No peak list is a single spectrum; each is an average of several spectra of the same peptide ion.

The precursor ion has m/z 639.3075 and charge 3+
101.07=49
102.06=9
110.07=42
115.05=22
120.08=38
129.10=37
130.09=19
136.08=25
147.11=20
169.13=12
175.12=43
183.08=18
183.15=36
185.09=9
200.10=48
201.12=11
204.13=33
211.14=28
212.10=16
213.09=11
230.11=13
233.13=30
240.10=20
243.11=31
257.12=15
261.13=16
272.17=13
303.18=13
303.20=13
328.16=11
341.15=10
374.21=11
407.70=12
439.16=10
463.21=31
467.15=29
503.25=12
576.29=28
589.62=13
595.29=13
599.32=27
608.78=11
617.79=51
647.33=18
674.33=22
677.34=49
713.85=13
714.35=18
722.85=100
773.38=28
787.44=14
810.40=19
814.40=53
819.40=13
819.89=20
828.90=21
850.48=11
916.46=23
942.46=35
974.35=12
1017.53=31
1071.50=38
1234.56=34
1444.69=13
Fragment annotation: 101.07 Q immonium | 102.06 E immonium | 110.07 H immonium | 115.05 b1 | 136.08 Y immonium | 175.12 y1 | 183.15 internal-PL-CO | 211.14 internal-PL | 212.10 internal-QT-H2O | 230.11 internal-QT | 243.11 b2 | 257.12 internal-QQ | 303.18 y3 | 374.21 internal-PLY | 407.70 y7++ | 463.21 y4 | 503.25 internal-PLYE | 576.29 y5 | 608.78 y10-H2O++ | 617.79 y10++ | 674.33 y11++ | 677.34 y6 | 713.85 y12-H2O++ | 714.35 y12-H2O++ 13C | 722.85 y12++ | 773.38 y13++ | 814.40 y7 | 828.90 y14-NH3++ | 942.46 y8 | 1071.50 y9 | 1234.56 y10 | 1444.69 y12
Proposed sequence: (carb)-AQQTPLYEQHTLC(cam)GAR - very strong, 99%
Modifications: carbamylation on the N-terminus and carbamidomethylation on C13 | Molecular formula: C80H126N26O27S | Calculated mass: 1914.9006 Da | Cleavages seen: 14 of 15 | From protein: Aminomethyltransferase (gcvT, P27248) | Position in protein: 2-17 | Protein's organism: Escherichia coli | Order not shown by the fragments: G14-A15

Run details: Origin (species): Escherichia coli. Ion dissociation was performed by HCD.